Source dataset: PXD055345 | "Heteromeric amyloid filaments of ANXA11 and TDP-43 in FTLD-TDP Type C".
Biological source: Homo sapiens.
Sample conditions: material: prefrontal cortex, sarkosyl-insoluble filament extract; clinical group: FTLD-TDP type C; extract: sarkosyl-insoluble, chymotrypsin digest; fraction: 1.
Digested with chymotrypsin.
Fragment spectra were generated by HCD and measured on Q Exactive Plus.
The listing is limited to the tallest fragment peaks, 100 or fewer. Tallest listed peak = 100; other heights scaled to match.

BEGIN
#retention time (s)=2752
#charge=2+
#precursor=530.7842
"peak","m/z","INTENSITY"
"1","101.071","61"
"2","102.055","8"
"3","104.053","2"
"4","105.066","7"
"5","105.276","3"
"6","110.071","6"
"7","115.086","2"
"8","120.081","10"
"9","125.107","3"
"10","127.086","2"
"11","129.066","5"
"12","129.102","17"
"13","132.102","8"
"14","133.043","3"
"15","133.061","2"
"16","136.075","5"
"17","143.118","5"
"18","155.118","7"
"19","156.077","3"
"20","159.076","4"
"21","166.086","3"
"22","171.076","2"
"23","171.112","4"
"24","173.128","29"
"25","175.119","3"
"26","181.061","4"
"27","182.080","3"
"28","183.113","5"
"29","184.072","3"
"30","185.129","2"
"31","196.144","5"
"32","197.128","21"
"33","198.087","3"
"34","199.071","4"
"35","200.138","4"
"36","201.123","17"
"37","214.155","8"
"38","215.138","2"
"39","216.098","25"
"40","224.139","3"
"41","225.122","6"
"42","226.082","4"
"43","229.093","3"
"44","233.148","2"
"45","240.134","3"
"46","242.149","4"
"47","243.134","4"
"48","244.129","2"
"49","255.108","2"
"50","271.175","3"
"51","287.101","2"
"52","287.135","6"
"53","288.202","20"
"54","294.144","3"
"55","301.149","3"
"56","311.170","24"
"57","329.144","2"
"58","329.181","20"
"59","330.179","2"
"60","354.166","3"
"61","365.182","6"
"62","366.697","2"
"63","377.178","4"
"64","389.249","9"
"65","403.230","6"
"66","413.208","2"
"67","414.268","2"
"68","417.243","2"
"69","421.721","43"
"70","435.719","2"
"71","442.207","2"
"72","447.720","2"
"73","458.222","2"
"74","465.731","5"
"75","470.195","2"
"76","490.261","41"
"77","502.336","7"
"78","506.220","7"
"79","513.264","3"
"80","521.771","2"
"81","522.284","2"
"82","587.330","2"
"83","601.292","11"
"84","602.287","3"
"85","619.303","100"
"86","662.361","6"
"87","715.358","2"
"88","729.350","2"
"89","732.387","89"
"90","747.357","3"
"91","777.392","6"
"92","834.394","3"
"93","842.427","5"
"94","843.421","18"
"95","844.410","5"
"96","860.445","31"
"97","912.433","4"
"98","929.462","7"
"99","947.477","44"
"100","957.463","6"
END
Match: LSQIESDRL, probability 0.99
Modifications: none
Molecular formula: C44H77N13O17
Theoretical neutral mass: 1059.5560 Da
Precursor error: -2.1 ppm
Cleavages seen: 8 of 8
Neutral mass: 1059.554 Da
Peaks accounted for: 101.071 is immonium Q, 102.055 is immonium E, 132.102 is y1, 173.128 is a2, 183.113 is b2-H2O, 198.087 is SQ-H2O internal, 201.123 is b2, 214.155 is QI-CO internal, 215.138 is IE-CO internal, 216.098 is SQ internal, 225.122 is IE-H2O internal, 242.149 is QI internal, 243.134 is IE internal, 271.175 is y2-NH3, 288.202 is y2, 301.149 is y5-H2O++, 311.170 is b3-H2O, 329.181 is b3, 366.697 is y6++, 403.230 is y3, 421.721 is y7-H2O++, 458.222 is SQIE internal, 465.731 is y8-NH3++, 490.261 is y4, 601.292 is y5-H2O, 619.303 is y5, 715.358 is y6-NH3, 732.387 is y6, 842.427 is y7-H2O, 843.421 is y7-NH3, 860.445 is y7, 912.433 is b8-NH3, 929.462 is b8, 947.477 is y8